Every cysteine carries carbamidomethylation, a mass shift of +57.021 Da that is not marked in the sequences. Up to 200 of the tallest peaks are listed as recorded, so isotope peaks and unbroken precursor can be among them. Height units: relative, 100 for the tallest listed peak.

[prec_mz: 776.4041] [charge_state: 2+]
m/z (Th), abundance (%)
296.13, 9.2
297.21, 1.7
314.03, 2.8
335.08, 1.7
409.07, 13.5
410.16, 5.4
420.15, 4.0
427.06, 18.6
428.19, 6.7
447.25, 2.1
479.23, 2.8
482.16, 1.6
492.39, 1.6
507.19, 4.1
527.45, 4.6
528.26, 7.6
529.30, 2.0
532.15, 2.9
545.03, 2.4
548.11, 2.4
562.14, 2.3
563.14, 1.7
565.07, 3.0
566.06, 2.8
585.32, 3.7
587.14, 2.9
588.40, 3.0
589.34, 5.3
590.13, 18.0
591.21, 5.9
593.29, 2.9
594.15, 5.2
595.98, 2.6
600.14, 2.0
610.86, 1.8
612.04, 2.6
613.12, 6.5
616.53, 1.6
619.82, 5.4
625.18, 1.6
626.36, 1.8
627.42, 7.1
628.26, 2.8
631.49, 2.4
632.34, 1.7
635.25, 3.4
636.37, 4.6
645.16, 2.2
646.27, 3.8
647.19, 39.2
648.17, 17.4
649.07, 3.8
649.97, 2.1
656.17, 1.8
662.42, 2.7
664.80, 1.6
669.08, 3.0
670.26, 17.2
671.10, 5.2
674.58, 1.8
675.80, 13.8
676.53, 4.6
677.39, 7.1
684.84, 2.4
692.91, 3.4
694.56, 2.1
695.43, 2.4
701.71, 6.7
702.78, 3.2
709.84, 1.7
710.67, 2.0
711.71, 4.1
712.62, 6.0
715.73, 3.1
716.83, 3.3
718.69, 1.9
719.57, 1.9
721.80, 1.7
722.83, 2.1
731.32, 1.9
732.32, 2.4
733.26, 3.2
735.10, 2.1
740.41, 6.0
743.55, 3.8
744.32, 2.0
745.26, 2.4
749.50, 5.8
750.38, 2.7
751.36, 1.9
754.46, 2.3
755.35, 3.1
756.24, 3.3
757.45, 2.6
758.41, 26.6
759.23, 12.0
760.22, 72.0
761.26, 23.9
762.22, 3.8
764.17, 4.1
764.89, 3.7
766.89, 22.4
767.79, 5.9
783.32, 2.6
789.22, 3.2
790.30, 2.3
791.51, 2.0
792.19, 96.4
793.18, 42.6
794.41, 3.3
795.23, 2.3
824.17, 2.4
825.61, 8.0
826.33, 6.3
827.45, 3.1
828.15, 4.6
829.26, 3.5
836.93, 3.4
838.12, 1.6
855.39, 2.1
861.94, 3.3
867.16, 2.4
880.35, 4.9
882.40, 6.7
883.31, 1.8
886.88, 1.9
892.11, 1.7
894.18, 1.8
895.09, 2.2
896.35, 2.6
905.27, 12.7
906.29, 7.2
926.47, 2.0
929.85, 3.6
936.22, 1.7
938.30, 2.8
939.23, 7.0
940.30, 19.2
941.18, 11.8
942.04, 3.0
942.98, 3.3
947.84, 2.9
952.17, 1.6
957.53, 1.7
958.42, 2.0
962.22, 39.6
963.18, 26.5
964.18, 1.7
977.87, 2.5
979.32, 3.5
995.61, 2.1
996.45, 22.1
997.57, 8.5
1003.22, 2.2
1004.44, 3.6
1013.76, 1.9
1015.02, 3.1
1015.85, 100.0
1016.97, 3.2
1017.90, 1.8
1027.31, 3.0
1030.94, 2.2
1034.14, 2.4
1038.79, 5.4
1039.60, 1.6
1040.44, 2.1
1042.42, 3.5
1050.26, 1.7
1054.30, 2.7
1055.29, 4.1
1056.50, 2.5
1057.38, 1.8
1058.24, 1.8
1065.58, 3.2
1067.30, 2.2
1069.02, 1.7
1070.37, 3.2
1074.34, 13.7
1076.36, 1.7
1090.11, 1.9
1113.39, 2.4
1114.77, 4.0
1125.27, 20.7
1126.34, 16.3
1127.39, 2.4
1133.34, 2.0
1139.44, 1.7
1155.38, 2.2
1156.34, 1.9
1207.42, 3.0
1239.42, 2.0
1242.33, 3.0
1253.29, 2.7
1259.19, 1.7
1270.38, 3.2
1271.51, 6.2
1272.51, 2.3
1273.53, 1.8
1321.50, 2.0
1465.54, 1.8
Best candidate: [Acetyl]-AVTLYGLPTSSSTGR (confidence 99%)
Modified residues: acetylation on the N-terminus; Elemental formula: C67H110N18O24; Explained intensity: 43%; Bond coverage: 7 of 14; Taxon: Ceratopteris richardii; Measured neutral mass: 1550.794 Da; Order not fixed by the main ion series: A1-V2, P8-T9, S10-R15
Explained peaks:
ion	m/z
y8	792.19
b7	760.22
y8+i	793.18
y10	962.22
b6	647.19
y10+i	963.18
b7+i	761.26
y11	1125.27
b9-H2O	940.30
b4	427.06
b5	590.13
b6+i	648.17
y13²⁺	670.26
y11+i	1126.34
b4-H2O	409.07
y9	905.27
b9-H2O+i	941.18
b3-H2O	296.13
y9+i	906.29
b4+i	428.19
b5+i	591.21
y6	594.15
b3	314.03
a5	562.14
y13-H2O	1321.50
b9	958.42

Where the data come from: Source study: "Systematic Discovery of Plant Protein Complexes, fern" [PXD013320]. This one is from Ceratopteris richardii. The peptides come from proteins digested with trypsin. Tandem mass spectra were obtained on Orbitrap Fusion. Fragment m/z values are accurate only to about 0.5.